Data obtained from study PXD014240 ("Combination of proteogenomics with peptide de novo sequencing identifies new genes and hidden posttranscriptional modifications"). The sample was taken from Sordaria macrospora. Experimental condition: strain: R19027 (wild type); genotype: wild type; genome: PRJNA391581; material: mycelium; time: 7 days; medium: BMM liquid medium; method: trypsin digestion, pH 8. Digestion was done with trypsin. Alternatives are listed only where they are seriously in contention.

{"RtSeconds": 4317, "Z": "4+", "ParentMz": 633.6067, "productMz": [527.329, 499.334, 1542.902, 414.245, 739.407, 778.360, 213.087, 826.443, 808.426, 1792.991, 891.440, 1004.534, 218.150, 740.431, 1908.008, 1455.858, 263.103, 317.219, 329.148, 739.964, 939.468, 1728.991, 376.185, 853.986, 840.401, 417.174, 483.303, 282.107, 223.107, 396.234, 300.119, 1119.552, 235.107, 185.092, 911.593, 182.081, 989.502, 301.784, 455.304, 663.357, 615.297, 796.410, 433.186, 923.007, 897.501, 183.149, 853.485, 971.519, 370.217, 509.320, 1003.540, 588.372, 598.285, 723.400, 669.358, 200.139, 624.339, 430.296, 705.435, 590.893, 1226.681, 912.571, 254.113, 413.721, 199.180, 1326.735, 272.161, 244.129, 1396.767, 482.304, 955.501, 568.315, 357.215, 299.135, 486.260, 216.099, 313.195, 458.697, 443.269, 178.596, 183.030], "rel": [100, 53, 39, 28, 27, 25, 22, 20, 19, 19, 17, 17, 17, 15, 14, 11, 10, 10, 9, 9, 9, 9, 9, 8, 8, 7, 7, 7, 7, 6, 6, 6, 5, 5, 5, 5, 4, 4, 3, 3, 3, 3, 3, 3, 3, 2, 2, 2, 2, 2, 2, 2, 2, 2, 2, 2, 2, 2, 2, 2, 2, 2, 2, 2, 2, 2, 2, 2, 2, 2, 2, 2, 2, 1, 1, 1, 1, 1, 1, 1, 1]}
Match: RVGTLPDSYSQM(ox)LRPILSAIVAK
Est. probability: 0.99
Also possible: none
Mods: oxidation on M12
Theoretical neutral mass: 2530.3941 Da
Precursor mass error: +1.4 ppm
Matched intensity: 65%
Cleavages seen: 15 of 22
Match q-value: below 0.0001
Species: Sordaria macrospora
Ions assigned: 185.092 = internal PD-CO, 200.139 = y2-H2O, 213.087 = internal PD, 216.099 = internal SQ, 218.150 = y2, 272.161 = internal GTL, 282.107 = internal PDS-H2O, 300.119 = internal PDS, 313.195 = b3, 317.219 = y3, 396.234 = b4-H2O, 413.721 = b8++, 414.245 = b4, 430.296 = y4, 443.269 = y12+++, 486.260 = b9-H2O++, 499.334 = a5, 509.320 = b5-H2O, 527.329 = b5, 588.372 = y6, 590.893 = y11++, 739.407 = b7, 808.426 = b8-H2O, 826.443 = b8, 853.485 = y15++, 911.593 = y9, 989.502 = b9, 1455.858 = y13, 1542.902 = y14, 1728.991 = y16-CH4SO, 1792.991 = y16, 1908.008 = y17